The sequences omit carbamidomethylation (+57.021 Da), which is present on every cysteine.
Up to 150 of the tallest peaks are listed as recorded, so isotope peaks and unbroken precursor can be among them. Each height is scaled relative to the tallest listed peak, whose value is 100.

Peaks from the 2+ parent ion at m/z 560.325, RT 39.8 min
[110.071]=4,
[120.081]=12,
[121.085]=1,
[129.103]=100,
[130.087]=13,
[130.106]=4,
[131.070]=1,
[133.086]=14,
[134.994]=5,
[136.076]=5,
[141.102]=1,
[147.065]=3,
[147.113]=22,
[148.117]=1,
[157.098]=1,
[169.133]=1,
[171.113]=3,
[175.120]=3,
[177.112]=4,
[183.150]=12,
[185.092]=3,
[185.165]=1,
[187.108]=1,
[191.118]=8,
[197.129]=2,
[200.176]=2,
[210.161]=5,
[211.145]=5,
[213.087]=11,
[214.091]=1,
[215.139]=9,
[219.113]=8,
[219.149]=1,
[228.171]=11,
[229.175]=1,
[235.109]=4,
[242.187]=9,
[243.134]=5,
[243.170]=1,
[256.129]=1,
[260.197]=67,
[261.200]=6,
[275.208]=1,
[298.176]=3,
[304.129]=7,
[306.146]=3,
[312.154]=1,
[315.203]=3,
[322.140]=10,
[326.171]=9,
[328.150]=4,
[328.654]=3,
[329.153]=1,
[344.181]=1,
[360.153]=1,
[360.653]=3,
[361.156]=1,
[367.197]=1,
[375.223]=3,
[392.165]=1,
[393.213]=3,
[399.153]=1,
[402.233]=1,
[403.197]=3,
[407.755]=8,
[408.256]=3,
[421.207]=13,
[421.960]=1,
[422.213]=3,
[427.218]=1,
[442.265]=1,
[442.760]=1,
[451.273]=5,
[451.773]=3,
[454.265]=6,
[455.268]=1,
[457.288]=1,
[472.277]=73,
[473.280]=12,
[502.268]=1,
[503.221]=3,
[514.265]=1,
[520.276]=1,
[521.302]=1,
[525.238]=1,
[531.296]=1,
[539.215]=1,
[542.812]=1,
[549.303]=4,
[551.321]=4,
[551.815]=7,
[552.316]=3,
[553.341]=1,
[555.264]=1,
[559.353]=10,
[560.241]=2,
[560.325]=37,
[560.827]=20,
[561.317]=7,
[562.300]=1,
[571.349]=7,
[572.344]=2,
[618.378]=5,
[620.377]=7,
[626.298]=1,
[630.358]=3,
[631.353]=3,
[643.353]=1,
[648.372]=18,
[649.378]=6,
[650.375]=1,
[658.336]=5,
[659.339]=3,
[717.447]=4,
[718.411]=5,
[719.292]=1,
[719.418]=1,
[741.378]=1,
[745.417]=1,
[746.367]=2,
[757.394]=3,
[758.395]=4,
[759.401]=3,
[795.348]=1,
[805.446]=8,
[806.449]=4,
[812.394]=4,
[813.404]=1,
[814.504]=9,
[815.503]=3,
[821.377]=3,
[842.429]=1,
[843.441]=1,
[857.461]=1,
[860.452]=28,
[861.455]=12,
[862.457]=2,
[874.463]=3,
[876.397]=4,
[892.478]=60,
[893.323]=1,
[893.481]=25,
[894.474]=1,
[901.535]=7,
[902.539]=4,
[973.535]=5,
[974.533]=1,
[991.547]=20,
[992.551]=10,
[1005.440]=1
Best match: KVSSFVPDLK
Match confidence: secure
Formula: C52H86N12O15
Explained intensity: 74%
Protein: Telomerase-binding protein EST1A (SMG6, Q86US8)
Location: 1011-1020
Protein's organism: Homo sapiens
Residues the ladder does not order: none
Annotation: [(120.081, "immonium F"), (121.085, "immonium F iso1"), (129.103, "y(1)-H2O"), (130.087, "y(1)-NH3"), (130.106, "y(1)-H2O iso1"), (147.113, "y(1)"), (148.117, "y(1) iso1"), (169.133, "int(VP-CO)"), (185.092, "int(PD-CO)"), (187.108, "int(VS)"), (197.129, "int(VP)"), (200.176, "a(2)"), (210.161, "b(2)-H2O"), (211.145, "b(2)-NH3"), (213.087, "int(PD)"), (214.091, "int(PD) iso1"), (228.171, "b(2)"), (229.175, "b(2) iso1"), (235.109, "int(SF)"), (242.187, "y(2)-H2O"), (243.170, "y(2)-NH3"), (260.197, "y(2)"), (261.200, "y(2) iso1"), (298.176, "b(3)-NH3"), (304.129, "int(SSF-H2O)"), (312.154, "int(VPD)"), (315.203, "b(3)"), (322.140, "int(SSF)"), (326.171, "int(PDL)"), (375.223, "y(3)"), (402.233, "b(4)"), (421.207, "int(VSSF)"), (422.213, "int(VSSF) iso1"), (454.265, "y(4)-H2O"), (455.268, "y(4)-H2O iso1"), (472.277, "y(4)"), (473.280, "y(4) iso1"), (531.296, "b(5)-H2O"), (549.303, "b(5)"), (551.321, "p-H2O^2"), (551.815, "p-NH3^2"), (552.316, "p-NH3^2 iso1"), (560.325, "p^2"), (560.827, "p^2 iso1"), (571.349, "y(5)"), (620.377, "a(6)"), (630.358, "b(6)-H2O"), (648.372, "b(6)"), (649.378, "b(6) iso1"), (650.375, "b(6) iso2"), (718.411, "y(6)"), (719.418, "y(6) iso1"), (805.446, "y(7)"), (806.449, "y(7) iso1"), (860.452, "b(8)"), (861.455, "b(8) iso1"), (862.457, "b(8) iso2"), (874.463, "y(8)-H2O"), (892.478, "y(8)"), (893.481, "y(8) iso1"), (973.535, "b(9)"), (974.533, "b(9) iso1"), (991.547, "y(9)"), (992.551, "y(9) iso1")]

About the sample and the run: The sample material stems from Homo sapiens. Fragmentation technique: HCD.